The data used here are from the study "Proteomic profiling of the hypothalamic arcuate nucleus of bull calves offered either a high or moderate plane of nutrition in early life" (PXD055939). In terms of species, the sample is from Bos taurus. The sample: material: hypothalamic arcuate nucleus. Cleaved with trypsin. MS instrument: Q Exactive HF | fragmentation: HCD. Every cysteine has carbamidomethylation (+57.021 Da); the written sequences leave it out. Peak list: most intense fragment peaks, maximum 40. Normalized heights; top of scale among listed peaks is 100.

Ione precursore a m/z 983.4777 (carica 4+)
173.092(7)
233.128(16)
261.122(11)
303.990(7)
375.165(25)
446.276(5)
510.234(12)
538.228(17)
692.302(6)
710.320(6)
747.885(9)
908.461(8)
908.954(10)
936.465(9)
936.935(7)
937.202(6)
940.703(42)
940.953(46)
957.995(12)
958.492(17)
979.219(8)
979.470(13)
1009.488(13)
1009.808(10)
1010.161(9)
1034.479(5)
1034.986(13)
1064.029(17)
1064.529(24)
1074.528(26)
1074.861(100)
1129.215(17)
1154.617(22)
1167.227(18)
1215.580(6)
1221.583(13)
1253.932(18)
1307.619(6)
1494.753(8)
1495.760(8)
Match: ATPYNYPVPLRDDGNMPDVPSHPQDPQGPSLEWLK (low)
Marked peaks: y29+++ (1074.528), int(PYN) (375.165), y19++ isotope (1064.529), y10 (1154.617), y19++ (1064.029), y17++ isotope (958.492), int(PYNY) (538.228), precursor-NH3++++ isotope (979.470), y17++ (957.995), y13++ (747.885), precursor-NH3++++ (979.219), y16++ (908.461), y13 isotope (1495.760), y13 (1494.753), b2 (173.092), b6 (710.320), b6-H2O (692.302), y3 (446.276)